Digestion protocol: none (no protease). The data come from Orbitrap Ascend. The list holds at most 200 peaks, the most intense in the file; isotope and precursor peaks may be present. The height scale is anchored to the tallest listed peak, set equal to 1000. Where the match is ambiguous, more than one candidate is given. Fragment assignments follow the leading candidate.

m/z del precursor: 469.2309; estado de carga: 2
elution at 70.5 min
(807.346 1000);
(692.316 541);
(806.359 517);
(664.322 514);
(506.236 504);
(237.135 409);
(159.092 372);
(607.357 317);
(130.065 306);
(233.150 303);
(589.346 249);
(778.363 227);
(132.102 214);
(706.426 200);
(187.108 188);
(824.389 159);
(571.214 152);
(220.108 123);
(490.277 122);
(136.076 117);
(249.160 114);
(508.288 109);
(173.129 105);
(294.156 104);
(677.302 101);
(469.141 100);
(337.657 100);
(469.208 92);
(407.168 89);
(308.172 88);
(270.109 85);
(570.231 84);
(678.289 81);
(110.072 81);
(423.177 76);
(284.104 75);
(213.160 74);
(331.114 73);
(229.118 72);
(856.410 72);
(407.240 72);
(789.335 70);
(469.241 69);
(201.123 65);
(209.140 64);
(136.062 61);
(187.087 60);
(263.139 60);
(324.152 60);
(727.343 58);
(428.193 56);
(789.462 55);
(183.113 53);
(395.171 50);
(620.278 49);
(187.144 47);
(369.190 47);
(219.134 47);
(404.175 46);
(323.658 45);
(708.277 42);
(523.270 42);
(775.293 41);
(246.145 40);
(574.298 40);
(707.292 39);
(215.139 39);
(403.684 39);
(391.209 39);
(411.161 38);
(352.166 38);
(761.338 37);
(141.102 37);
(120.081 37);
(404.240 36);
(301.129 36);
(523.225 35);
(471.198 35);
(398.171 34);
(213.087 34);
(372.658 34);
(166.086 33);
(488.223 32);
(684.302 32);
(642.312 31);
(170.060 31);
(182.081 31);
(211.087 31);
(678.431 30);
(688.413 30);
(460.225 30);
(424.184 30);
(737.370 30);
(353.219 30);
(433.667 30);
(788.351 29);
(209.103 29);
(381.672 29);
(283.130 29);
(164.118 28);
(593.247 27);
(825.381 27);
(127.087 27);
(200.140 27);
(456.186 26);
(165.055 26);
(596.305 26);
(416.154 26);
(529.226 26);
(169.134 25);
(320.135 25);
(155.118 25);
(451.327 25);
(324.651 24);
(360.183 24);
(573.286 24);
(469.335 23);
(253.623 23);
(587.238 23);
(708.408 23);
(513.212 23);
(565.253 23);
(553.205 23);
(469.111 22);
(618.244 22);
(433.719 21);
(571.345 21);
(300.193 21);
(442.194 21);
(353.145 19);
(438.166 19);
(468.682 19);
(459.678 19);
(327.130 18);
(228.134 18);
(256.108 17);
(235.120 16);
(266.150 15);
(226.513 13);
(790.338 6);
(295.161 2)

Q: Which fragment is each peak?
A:
y1 +L 132.102
y2 +N 246.145
b2 +VH 237.135
b3 +G 294.156
b4 +P 391.209
b5 +D 506.236
b5^2 253.623
b6 +W 692.316
b7 +N 806.359
b7^2 403.684
y2-H2O 228.134
y2-NH3 229.118
y6-NH3 684.302
b5-H2O 488.223
b6-H2O^2 337.657
b7-H2O 788.351
b7-NH3 789.335
b7-NH3^2 395.171
a2 209.140
a6 664.322
a7 778.363
p-H2O^2 460.225
int. GPD 270.109
int. HGPD 407.168
int. DWN 416.154
int. GPDW 456.186
int. PDWN 513.212
Imm-H 110.072
Imm-W 159.092
b3 isotope 295.161
b7-NH3 isotope 790.338

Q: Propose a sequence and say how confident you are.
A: VHGPDWNL
Match confidence: 0.98

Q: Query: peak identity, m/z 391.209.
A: Assignment for m/z 391.209: b4, i.e. the first 4 residues (VHGP), charge 1+.

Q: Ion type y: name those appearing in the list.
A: y1 and y2.

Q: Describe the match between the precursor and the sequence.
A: Calculation gives m/z 469.2300, hence an error of +2.0 ppm.

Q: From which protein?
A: Neuroblast differentiation-associated protein AHNAK (AHNAK, Q09666), residues 3465 to 3472.